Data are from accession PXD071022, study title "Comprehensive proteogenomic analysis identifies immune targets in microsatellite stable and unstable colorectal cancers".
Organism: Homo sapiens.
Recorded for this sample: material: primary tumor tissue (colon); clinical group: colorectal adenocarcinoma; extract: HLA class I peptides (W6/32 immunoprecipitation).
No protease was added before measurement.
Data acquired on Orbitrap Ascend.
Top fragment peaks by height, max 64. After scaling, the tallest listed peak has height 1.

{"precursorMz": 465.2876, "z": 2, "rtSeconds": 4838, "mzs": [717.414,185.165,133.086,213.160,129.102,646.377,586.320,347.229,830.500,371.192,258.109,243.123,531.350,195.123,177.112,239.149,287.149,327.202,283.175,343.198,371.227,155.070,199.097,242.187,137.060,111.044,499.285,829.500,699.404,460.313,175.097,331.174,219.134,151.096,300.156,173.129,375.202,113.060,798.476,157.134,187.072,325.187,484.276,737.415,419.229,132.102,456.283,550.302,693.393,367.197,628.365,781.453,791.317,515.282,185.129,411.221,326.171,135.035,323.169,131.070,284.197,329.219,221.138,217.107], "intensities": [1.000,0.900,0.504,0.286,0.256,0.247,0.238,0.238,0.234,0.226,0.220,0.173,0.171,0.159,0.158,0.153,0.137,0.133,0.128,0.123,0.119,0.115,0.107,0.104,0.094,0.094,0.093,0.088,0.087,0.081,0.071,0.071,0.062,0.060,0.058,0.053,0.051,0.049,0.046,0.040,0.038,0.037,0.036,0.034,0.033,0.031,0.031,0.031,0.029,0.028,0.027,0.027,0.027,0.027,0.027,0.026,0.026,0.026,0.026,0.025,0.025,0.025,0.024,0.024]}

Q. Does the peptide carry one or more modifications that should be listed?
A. No modification to report.

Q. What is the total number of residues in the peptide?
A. 9 residues long.

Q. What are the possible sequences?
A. {"VLADALKSI": "very high"}

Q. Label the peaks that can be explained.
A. 132.102 = y1; 219.134 = y2; 347.229 = y3; 460.313 = y4; 531.350 = y5; 646.377 = y6; 717.414 = y7; 830.500 = y8; 213.160 = b2; 284.197 = b3; 798.476 = b8; 329.219 = y3-H2O; 628.365 = y6-H2O; 699.404 = y7-H2O; 781.453 = b8-NH3; 185.165 = a2; 456.283 = prec-H2O 2+; 157.134 = internal LA-CO; 185.129 = internal LA; 187.072 = internal AD; 242.187 = internal LK; 258.109 = internal ADA; 300.156 = internal LAD; 371.192 = internal LADA

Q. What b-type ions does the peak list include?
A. b2, b3 and b8.

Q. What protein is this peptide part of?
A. Small ribosomal subunit protein uS8 (RPS15A, P62244), residues 6 to 14.

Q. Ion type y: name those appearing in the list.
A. y1, y2, y3, y4, y5, y6, y7 and y8.